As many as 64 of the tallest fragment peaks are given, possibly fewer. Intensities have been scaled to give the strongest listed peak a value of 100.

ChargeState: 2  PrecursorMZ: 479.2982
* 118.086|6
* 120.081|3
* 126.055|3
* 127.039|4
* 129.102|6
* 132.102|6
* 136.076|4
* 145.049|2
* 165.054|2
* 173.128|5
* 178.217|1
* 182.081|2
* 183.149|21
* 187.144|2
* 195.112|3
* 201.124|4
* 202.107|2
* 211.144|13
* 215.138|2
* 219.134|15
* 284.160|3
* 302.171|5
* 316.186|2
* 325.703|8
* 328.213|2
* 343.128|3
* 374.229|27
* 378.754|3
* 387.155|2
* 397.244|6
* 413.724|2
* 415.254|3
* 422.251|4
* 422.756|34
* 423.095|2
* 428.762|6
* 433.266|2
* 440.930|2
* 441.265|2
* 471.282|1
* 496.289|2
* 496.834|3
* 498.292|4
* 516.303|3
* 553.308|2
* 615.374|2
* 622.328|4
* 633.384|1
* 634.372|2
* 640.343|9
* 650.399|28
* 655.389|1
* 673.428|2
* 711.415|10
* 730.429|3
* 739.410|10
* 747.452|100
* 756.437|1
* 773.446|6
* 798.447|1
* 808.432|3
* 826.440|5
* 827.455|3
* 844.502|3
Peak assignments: 397.244 = y4 | 650.399 = y6 +PR | 325.703 = y6++ | 747.452 = y7 +P | 374.229 = y7++ | 844.502 = y8 +P | 422.756 = y8++ | 211.144 = b2 +LP | 730.429 = y7-NH3 | 183.149 = a2 | 195.112 = PP internal
Candidate: LPPPRPPLA (85%)
PTMs: none
Formula: C46H76N12O10
Precursor mass error: +1.2 ppm
Matched intensity: 57%
Backbone bonds with an ion: 4 of 8
Neutral mass: 956.582 Da

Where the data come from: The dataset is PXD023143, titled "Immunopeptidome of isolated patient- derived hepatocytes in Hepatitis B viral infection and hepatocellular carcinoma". Sample source (organism): Homo sapiens. Recorded for this sample: extract: HLA-I bound peptides (immunoprecipitation). The peptides were analyzed without enzymatic digestion. The fragmentation method was HCD, and the measurements were made on Orbitrap Fusion Lumos.